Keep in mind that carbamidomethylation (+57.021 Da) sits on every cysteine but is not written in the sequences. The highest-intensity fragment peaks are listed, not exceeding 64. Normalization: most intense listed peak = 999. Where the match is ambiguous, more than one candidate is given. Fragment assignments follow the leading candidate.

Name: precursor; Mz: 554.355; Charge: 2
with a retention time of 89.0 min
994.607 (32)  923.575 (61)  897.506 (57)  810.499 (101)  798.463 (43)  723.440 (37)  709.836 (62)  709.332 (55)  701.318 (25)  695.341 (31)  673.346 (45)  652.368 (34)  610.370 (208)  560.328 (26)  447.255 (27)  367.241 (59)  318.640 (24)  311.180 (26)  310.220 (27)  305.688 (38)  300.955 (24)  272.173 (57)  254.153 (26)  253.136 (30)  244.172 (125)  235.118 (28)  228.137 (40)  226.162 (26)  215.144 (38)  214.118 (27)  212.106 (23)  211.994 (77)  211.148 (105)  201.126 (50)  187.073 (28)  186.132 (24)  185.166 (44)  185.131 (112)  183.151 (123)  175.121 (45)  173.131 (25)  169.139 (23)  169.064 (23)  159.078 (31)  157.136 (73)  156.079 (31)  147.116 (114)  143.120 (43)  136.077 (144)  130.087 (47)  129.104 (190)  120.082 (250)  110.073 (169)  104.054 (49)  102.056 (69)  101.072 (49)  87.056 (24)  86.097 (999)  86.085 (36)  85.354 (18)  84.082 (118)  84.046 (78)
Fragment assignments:
175.121 → y1
272.173 → y2
610.370 → y5
305.688 → y5++
810.499 → y7
923.575 → y8
994.607 → y9
185.131 → b2
723.440 → b7
367.241 → b4-H2O
157.136 → a2
84.046 → immonium Q-NH3
86.097 → immonium L/I
101.072 → immonium Q
186.132 → b2 iso1
Plausible peptides: {"IALSLPQLPR": "high, 99%"}
Explained intensity: 42%; Source protein: FAST kinase domain-containing protein 2, mitochondrial (FASTKD2, Q9NYY8); Residues: 558-567; Taxon: Homo sapiens; Peptide ends: one end was not made by the enzyme

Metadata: Source organism: Homo sapiens. The sample: strain: HK-2; material: cells. Digestion protease: trypsin. Instrument used: Q Exactive. Fragmentation used: HCD.